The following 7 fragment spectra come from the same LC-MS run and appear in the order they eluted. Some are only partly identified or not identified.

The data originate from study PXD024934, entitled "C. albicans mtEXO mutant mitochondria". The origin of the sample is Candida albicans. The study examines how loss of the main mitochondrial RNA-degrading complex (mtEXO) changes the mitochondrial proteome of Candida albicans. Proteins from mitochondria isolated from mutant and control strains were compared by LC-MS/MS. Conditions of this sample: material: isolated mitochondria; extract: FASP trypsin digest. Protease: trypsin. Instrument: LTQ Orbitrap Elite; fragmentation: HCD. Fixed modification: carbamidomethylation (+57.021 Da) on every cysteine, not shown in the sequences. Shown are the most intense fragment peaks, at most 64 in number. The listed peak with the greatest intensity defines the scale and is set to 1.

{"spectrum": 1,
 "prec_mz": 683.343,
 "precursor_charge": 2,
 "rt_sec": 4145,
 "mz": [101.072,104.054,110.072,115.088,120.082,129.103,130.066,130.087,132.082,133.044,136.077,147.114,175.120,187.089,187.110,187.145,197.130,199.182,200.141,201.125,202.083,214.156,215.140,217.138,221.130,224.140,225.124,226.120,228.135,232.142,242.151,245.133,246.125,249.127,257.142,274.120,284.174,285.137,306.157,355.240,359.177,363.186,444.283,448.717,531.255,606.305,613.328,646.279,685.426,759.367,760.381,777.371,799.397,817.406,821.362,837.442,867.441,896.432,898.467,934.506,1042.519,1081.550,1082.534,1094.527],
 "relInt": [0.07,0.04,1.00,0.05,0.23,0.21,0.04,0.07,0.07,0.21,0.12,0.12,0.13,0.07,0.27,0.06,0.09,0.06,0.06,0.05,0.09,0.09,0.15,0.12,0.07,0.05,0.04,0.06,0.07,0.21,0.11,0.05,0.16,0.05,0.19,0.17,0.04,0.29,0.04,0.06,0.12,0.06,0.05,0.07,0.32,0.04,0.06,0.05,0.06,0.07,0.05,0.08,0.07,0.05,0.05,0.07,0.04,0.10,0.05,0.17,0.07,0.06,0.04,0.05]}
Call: HFTINFGPQHPA
Probability: 65%
Alternative assignments: something else - 35%
Assignments:
187.110	y2
606.305	y6
1081.550	y10
285.137	b2
760.381	b6
817.406	b7
1042.519	b9
306.157	y3-H2O
799.397	b7-H2O
257.142	a2
101.072	imm Q
110.072	imm H
120.082	imm F

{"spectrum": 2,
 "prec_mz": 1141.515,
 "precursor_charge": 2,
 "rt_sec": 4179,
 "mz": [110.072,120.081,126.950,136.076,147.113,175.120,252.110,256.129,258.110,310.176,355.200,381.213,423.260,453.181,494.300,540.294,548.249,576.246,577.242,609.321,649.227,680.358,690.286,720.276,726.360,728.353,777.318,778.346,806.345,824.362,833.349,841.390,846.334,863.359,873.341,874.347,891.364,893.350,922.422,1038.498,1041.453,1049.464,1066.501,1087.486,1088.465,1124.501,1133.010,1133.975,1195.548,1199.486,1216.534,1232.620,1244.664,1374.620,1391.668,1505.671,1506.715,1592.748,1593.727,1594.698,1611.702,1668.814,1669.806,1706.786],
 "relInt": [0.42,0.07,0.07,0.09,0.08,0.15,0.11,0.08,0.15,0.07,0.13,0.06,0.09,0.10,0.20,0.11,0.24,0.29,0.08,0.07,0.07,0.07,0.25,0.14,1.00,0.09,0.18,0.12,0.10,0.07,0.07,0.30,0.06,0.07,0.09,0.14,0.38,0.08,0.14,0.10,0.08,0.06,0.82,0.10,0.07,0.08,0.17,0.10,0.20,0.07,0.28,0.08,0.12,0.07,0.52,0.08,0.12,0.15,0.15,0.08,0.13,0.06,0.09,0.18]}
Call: SSTYHNSNPVEPQN(+0.98)GEFFAR
Probability: 99%
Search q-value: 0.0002
Assignments:
175.120	y1
540.294	y4
726.360	y6
841.390	y7
1066.501	y9
1195.548	y10
1391.668	y12
1592.748	y14
1706.786	y15
922.422	y16²⁺
576.246	b5
690.286	b6
777.318	b7
891.364	b8
1087.486	b10
1216.534	b11
824.362	y7-NH3
1049.464	y9-NH3
1374.620	y12-NH3
258.110	b3-H2O
873.341	b8-H2O
874.347	b8-NH3
1199.486	b11-NH3
863.359	b16-NH3²⁺
548.249	a5
1133.010	p-NH3²⁺
252.110	HN internal
110.072	imm H
120.081	imm F
136.076	imm Y

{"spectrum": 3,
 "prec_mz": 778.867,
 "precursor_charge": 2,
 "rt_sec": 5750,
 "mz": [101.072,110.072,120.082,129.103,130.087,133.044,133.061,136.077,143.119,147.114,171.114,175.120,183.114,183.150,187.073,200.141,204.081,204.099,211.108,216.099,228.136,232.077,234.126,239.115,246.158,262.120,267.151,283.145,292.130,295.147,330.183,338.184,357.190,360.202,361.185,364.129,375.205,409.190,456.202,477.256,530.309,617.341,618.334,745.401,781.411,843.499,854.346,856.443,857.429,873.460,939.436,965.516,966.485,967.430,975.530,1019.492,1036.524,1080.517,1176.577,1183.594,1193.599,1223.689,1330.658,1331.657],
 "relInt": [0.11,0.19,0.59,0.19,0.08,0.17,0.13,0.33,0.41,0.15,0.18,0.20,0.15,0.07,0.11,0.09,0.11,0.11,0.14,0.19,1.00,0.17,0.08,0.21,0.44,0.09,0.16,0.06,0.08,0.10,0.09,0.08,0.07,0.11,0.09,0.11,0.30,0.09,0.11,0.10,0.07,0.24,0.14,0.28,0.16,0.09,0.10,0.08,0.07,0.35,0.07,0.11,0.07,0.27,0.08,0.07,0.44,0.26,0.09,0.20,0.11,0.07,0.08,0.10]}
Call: none found

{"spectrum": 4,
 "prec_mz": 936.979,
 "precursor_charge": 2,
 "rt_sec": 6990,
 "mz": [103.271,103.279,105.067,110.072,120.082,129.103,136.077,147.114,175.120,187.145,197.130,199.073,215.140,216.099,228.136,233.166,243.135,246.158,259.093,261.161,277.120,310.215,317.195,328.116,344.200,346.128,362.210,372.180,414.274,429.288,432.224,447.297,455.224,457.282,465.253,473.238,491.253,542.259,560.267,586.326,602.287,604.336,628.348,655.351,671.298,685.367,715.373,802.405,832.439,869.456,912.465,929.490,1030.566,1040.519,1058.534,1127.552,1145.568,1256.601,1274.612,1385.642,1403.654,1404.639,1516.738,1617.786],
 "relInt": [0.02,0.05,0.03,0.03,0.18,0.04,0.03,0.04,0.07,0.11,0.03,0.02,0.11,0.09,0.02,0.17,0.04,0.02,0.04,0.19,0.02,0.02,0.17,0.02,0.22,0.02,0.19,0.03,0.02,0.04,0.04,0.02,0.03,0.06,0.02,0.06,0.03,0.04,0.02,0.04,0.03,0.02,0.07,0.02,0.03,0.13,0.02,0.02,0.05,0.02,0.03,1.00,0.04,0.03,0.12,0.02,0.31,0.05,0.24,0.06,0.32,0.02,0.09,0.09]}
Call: SQLN(+0.98)GVQDPNEIMSVLK
Probability: 45%
Alternative assignments: something else - 55%
Assignments:
147.114	y1
1030.566	y9
715.373	y13²⁺
216.099	b2
129.103	y1-H2O
199.073	b2-NH3

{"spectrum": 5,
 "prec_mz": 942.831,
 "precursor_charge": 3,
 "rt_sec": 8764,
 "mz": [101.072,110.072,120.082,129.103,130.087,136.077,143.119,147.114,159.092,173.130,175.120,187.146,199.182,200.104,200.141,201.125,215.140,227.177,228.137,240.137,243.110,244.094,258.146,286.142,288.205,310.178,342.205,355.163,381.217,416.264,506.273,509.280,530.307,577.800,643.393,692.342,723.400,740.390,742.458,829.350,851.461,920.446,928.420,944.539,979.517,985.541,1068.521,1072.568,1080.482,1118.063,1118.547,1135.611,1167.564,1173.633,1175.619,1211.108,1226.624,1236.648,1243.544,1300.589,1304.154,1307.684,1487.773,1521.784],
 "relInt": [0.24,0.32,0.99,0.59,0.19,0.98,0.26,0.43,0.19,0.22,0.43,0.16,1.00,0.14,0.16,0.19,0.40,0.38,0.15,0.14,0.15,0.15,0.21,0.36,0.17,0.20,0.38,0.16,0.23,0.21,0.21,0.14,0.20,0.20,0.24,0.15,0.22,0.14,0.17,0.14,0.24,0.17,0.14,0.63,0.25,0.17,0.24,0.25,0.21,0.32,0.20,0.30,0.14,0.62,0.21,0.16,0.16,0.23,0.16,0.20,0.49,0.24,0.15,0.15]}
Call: DGLLNQVQTNAAINSITSNEVLNQIR via the M+1 peak
Probability: 35%
Alternative assignments: DGLLNQVQTN(+0.98)AAINSITSNEVLNQIR - 35%; DGLLNQVQ(+0.98)TNAAINSITSNEVLNQIR - 15%; DGLLNQVQTNAAIN(+0.98)SITSNEVLNQIR - 5%
A deamidated peptide is hard to tell from a heavier isotope of the unmodified one.
Assignments under the best match:
175.120	y1
288.205	y2
416.264	y3
530.307	y4
643.393	y5
742.458	y6
985.541	y8
1072.568	y9
1173.633	y10
1487.773	y13
979.517	y18²⁺
286.142	b3
740.390	b7
381.217	b4-H2O
1521.784	b15-H2O
258.146	a3
342.205	EVL internal
101.072	imm Q

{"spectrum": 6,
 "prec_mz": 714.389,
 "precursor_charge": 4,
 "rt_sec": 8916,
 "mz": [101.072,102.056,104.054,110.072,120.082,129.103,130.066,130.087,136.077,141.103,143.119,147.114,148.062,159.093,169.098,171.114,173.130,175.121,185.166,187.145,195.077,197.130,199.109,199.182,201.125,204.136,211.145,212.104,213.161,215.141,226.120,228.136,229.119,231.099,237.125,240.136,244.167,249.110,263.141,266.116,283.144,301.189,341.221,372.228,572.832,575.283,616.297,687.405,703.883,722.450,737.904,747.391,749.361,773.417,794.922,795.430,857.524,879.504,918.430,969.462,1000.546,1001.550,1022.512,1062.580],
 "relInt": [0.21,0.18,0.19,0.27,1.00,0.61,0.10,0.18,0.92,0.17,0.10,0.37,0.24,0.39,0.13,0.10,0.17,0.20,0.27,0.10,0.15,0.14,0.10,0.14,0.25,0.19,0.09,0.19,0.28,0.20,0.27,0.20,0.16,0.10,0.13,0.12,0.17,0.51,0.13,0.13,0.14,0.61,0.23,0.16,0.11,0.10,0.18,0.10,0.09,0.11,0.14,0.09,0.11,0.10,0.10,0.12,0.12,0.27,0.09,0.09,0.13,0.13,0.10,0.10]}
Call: GLIKPNVHVADFN(+0.98)SLPQYLEDLANGK via the M+1 peak
Probability: 35%
Alternative assignments: GLIKPNVHVADFNSLPQYLEDLANGK via the M+2 peak - 20%; something else - 45%
A deamidated peptide is hard to tell from a heavier isotope of the unmodified one.
Assignments under the best match:
147.114	y1
204.136	y2
1022.512	y9
171.114	b2
722.450	b7
572.832	b11²⁺
703.883	b13²⁺
747.391	b14²⁺
129.103	y1-H2O
130.087	y1-NH3
794.922	b15-H2O²⁺
795.430	b15-NH3²⁺
143.119	a2
101.072	imm Q
102.056	imm E
110.072	imm H
120.082	imm F
136.077	imm Y

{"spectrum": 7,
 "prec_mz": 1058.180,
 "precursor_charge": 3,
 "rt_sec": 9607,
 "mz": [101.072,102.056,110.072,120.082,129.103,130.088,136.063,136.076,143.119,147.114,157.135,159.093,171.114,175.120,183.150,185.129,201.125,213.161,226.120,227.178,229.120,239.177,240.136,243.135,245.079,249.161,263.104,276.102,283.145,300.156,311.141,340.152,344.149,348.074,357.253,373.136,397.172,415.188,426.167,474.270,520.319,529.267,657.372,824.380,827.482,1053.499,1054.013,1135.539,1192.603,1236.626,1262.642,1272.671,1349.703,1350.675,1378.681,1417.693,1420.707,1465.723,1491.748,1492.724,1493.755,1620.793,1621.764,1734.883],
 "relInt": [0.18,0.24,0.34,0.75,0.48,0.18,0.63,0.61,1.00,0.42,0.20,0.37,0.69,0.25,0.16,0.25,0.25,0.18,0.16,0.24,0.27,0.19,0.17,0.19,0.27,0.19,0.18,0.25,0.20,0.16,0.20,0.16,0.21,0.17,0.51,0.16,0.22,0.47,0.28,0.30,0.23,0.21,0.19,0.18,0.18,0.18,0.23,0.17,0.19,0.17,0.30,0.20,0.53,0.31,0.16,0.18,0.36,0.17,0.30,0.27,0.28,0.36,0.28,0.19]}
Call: GLEDLDFYIGDEALEAASGSQYGLHYPIK via the M+1 peak
Probability: 80%
Alternative assignments: something else - 20%
Assignments:
147.114	y1
357.253	y3
520.319	y4
657.372	y5
827.482	y7
1262.642	y11
1349.703	y12
1420.707	y13
1491.748	y14
1620.793	y15
1053.499	y20²⁺
171.114	b2
300.156	b3
415.188	b4
129.103	y1-H2O
130.088	y1-NH3
1492.724	y27-NH3²⁺
397.172	b4-H2O
143.119	a2
157.135	AL-CO internal
185.129	AL internal
201.125	DL-CO internal
229.120	DL internal
243.135	LE internal
245.079	ED internal
263.104	DF internal
283.145	FY-CO internal
311.141	FY internal
344.149	DLD internal
373.136	GDEA internal
426.167	DFY internal
101.072	imm Q
102.056	imm E
110.072	imm H
120.082	imm F
136.076	imm Y